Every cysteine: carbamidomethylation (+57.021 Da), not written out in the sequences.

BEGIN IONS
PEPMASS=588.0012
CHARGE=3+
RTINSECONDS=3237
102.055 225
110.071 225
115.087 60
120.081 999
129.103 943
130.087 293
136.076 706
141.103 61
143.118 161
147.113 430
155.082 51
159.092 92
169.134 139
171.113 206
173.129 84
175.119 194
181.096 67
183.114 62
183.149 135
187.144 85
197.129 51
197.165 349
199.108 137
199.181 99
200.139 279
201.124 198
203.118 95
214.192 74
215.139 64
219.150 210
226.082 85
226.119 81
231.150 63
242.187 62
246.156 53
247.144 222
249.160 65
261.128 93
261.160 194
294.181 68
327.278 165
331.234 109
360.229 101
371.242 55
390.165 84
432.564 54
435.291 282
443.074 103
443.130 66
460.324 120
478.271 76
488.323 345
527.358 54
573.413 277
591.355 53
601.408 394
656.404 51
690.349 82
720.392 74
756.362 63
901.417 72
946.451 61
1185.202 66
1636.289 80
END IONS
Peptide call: KIFVIPTNEELM[+15.9949]IAK
Estimated probability: 0.99
PTMs: oxidation on M12
Molecular formula: C81H136N18O23S
Calculated monoisotopic mass: 1760.9746 Da
Error: +4.0 ppm
Source protein: Acetate kinase (ackA, A0A0B7H073)
Measured neutral mass: 1760.982 Da
Peak annotations: 120.081 F immonium, 129.103 y1-H2O, 147.113 y1, 601.408 b5, 488.323 b4, 130.087 y1-NH3, 200.139 y2-H2O, 573.413 a5, 102.055 E immonium, 201.124 y2-NH3, 331.234 y3, 360.229 internal IFV, 478.271 y4, 720.392 y6, 214.192 a2, 242.187 b2, 946.451 y8-NH3, 371.242 b3-H2O, 527.358 y5-CH4SO, 591.355 y5

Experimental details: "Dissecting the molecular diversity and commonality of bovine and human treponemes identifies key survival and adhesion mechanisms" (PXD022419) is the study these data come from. Recorded for this sample: material: cell pellet. Cleavage enzyme: trypsin. For these measurements the instrument was Q Exactive.